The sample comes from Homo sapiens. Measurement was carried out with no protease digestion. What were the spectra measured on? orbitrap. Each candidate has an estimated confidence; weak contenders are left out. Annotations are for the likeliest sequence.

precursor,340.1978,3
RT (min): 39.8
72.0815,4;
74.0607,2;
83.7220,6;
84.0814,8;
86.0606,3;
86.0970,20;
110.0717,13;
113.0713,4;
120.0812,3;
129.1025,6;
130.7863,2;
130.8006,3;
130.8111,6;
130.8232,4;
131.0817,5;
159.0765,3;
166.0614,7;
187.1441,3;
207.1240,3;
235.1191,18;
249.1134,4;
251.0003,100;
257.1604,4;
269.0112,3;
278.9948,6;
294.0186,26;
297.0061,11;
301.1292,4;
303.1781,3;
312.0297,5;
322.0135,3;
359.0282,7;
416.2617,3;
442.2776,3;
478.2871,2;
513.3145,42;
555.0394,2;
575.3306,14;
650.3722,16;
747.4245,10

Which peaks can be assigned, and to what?
imm(T) at 74.06 | imm(L/I) at 86.10 | imm(H) at 110.07 | a2 at 131.08 | b2 at 159.08 | y4^2+ at 257.16 | y2 at 303.18 | y3 at 416.26 | y4 at 513.31 | y5 at 650.37 | y6 at 747.42

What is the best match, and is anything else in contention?
#1 GTLPHPLQR, 0.99

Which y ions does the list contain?
y2, y3, y4, y5 and y6.

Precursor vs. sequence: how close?
Using the theoretical m/z of 340.1979, one obtains an error of -0.4 ppm.

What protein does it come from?
Epithelial sodium channel subunit alpha (SCNN1A, P37088), residues 182 to 190.

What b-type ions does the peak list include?
b2.